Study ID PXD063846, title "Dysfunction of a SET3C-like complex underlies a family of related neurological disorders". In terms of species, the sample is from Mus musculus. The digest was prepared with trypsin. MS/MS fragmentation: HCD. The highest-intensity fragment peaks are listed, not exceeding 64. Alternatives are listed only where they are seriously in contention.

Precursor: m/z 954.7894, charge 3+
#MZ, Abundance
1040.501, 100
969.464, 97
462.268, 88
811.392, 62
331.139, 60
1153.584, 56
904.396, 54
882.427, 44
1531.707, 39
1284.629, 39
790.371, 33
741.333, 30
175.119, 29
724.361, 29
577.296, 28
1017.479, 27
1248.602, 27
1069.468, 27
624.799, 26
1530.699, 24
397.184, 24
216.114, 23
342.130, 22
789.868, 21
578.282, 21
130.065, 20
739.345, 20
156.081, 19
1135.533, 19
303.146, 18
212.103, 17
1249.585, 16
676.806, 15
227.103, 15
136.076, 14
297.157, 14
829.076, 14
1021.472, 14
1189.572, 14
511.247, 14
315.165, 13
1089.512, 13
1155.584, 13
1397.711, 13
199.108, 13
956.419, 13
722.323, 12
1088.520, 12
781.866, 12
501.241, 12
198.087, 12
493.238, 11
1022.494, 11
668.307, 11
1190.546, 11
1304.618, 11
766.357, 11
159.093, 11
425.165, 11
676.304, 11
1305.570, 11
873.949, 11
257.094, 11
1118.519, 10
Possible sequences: {"(cam)-WSPTGPGTNNPNANLMLASASFDSTVR": "likely, 65%"}
Neutral mass: 2861.346 Da
Annotated peaks: imm. W 159.093, y1 175.119, internal PT 199.108, internal NP 212.103, a1 216.114, a2 303.146, b2 331.139, internal NPNA 397.184, y4 462.268, internal PTGPGT 511.247, y5 577.296, b7-H2O 722.323, y6 724.361, y7 811.392, y8 882.427, y9 969.464, y10-H2O 1022.494, y10 1040.501, b10 1069.468, y11 1153.584, y12 1284.629, y13 1397.711